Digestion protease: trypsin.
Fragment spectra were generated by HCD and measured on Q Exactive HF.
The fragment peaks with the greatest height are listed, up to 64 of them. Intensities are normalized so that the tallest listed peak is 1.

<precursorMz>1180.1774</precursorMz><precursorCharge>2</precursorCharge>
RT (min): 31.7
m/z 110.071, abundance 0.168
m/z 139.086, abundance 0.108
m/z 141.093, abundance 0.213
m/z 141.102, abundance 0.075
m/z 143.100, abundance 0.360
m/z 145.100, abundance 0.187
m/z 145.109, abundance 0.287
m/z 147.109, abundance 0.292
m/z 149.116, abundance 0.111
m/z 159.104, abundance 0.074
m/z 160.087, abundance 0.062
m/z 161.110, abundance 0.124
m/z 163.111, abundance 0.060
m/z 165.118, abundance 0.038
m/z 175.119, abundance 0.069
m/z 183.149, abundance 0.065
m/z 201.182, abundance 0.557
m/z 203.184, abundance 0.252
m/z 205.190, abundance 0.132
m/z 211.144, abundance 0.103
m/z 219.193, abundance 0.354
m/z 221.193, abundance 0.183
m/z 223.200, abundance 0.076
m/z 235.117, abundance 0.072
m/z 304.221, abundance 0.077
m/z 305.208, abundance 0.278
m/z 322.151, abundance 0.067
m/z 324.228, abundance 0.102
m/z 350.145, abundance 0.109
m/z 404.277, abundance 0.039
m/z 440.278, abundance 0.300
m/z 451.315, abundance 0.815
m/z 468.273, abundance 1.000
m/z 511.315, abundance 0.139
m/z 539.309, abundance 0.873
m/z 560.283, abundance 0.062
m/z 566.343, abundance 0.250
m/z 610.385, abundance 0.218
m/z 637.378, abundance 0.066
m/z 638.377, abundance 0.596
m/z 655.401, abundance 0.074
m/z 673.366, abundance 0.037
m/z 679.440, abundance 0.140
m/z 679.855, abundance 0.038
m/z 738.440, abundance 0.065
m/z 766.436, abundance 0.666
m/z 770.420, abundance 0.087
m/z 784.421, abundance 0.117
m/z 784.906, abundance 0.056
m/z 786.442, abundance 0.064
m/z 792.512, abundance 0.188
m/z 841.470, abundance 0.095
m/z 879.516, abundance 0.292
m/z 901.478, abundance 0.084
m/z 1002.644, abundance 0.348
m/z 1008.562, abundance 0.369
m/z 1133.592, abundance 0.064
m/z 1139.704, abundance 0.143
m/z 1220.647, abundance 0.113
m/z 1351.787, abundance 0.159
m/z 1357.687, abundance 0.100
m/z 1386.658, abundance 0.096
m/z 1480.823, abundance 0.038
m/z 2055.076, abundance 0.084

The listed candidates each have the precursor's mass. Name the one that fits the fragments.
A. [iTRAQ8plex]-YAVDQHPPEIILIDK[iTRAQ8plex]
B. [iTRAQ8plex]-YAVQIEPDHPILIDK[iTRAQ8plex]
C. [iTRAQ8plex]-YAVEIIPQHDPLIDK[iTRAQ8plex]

Option B: [iTRAQ8plex]-YAVQIEPDHPILIDK[iTRAQ8plex]. Matched b and y ions by option: 8 for A, 16 for B and 8 for C.

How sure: 99%
Peaks accounted for: y1 451.315, y2 566.343, y4 792.512, y6 1002.644, y7 1139.704, y9 1351.787, y10 1480.823, b1 468.273, b2 539.309, b3 638.377, b4 766.436, b5 879.516, b6 1008.562, b8 1220.647, b9 1357.687, b11(2+) 784.421, a1 440.278, a2 511.315, a3 610.385, a4 738.440, int. PI-CO 183.149, int. PI 211.144, int. HP 235.117, int. PIL 324.228, int. PDH 350.145, int. PDHPI 560.283, int. PDHPIL 673.366, immonium H 110.071, cleaved tag 305.208